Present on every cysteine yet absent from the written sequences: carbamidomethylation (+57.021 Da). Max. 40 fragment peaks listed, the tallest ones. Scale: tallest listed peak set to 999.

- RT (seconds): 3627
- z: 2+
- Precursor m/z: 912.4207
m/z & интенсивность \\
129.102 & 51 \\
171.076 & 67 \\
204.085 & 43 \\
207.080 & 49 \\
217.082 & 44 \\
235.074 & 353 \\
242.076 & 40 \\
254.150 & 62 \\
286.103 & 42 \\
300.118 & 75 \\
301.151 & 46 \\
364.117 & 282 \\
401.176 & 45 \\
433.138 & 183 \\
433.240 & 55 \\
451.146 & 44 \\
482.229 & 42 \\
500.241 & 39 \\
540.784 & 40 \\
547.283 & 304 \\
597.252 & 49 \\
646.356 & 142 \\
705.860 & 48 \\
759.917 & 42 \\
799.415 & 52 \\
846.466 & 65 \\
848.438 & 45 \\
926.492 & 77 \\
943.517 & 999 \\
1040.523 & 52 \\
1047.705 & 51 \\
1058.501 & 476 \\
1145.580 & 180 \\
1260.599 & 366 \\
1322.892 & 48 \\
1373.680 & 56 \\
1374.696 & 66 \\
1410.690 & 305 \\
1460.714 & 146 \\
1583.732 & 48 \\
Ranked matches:
1. M[+15.9949]SESLDSDPSLVNSQAK 99%
Molecular formula: C73H122N20O32S
Theoretical neutral mass: 1822.8255 Da
Mass error: +0.8 ppm
Matched intensity: 71%
Backbone bonds with an ion: 10 of 16
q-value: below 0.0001
Precursor neutral mass: 1822.827 Da
Stretches of unproven order: M1-S2, S7-D8, S10-L11, S14-K17
Fragment ions: 129.102 (y1-H2O), 171.076 (b2-CH4SO), 207.080 (a2), 217.082 (int SE), 235.074 (b2), 300.118 (b3-CH4SO), 301.151 (int VNS), 364.117 (b3), 401.176 (int NSQA), 433.138 (b4-H2O), 433.240 (y4), 451.146 (b4), 547.283 (y5), 646.356 (y6), 846.466 (y8), 926.492 (y9-NH3), 943.517 (y9), 1040.523 (y10-H2O), 1145.580 (y11), 1260.599 (y12), 1373.680 (y13), 1460.714 (y14)

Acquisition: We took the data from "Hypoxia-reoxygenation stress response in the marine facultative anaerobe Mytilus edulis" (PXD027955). Taxon: Mytilus edulis. The sample: material: digestive gland mitochondria; extract: phosphoprotein enrichment; treatment: hypoxia-reoxygenation (10 min anoxia, 15 min reoxygenation). Proteins were cut into peptides with trypsin. What were the spectra measured on? Q Exactive.